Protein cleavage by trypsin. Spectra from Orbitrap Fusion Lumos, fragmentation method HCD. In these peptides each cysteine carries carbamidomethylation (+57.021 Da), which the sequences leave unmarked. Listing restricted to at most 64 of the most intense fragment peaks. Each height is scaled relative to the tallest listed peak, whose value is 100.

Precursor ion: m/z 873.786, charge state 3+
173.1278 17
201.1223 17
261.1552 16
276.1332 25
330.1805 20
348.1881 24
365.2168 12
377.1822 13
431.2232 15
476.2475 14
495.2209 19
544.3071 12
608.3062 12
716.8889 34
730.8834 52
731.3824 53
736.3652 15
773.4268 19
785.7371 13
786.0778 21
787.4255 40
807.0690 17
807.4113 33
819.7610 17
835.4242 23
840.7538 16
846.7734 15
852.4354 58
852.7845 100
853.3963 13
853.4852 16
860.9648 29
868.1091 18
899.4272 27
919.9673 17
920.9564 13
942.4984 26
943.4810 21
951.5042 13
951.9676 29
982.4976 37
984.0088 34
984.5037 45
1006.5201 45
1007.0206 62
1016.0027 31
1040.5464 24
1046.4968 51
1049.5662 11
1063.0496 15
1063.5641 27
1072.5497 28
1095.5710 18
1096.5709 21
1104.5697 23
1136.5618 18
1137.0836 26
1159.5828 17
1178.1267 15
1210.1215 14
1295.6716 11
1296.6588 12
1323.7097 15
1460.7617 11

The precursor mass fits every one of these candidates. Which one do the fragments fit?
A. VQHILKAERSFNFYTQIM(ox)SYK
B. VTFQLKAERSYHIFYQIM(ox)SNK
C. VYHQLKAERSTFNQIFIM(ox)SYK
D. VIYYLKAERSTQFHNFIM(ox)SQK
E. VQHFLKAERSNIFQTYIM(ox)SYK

B fits best. The counts of b and y ions that match are 0 for A, 24 for B, 3 for C, 1 for D and 0 for E.

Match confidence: 0.99
Peak identities: 261.16 y2, 495.22 y4, 608.31 y5, 736.37 y6, 899.43 y7, 1046.50 y8, 1159.58 y9, 1296.66 y10, 951.97 y15++, 1016.00 y16++, 1072.55 y17++, 1210.12 y19++, 201.12 b2, 348.19 b3, 476.25 b4, 1323.71 b11, 1460.76 b12, 730.88 b12++, 787.43 b13++, 860.96 b14++, 942.50 b15++, 1006.52 b16++, 1063.05 b17++, 1136.56 b18++, 431.22 y4-CH4SO, 544.31 y5-CH4SO, 835.42 y7-CH4SO, 982.50 y8-CH4SO, 919.97 y15-CH4SO++, 984.01 y16-CH4SO++, 1007.02 y16-H2O++, 1040.55 y17-CH4SO++, 1063.56 y17-H2O++, 330.18 b3-H2O, 852.44 b14-NH3++, 173.13 a2, 868.11 parent-NH3+++, 276.13 internal FQ, 377.18 internal TFQ, 731.38 b12++ isotope, 984.50 y16-CH4SO++ isotope